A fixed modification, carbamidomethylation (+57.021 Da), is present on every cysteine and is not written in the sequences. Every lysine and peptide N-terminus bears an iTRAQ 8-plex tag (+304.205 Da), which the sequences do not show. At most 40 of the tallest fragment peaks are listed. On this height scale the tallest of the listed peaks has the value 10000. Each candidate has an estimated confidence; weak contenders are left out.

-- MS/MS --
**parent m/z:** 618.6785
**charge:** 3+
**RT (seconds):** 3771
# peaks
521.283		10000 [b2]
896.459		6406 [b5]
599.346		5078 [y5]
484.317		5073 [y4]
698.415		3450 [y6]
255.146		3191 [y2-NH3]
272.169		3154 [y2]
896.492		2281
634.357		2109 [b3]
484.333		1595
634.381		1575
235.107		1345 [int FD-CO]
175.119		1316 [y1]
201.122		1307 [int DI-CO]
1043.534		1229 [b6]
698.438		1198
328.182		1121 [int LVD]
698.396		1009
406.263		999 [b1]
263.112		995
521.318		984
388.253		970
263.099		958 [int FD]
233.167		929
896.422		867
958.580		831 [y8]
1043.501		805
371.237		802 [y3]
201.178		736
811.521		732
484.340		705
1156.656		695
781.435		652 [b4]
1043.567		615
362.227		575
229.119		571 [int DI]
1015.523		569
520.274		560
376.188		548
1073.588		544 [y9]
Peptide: TDIFDFLVDIVPR
Conf.: 99%
Calculated mass: 1853.0242 Da | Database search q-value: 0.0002 | Observed mass: 1853.014 Da | Order taken from the database: none

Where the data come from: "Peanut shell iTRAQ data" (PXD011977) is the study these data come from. Derived from Arachis hypogaea. Sample details: run type: fraction series; material: shell; extract: high-pH reversed-phase peptide fraction; itraq channels: mixed treatment conditions. The protein sample was treated with trypsin for digestion. The mass spectrometer used for acquisition was TripleTOF 5600.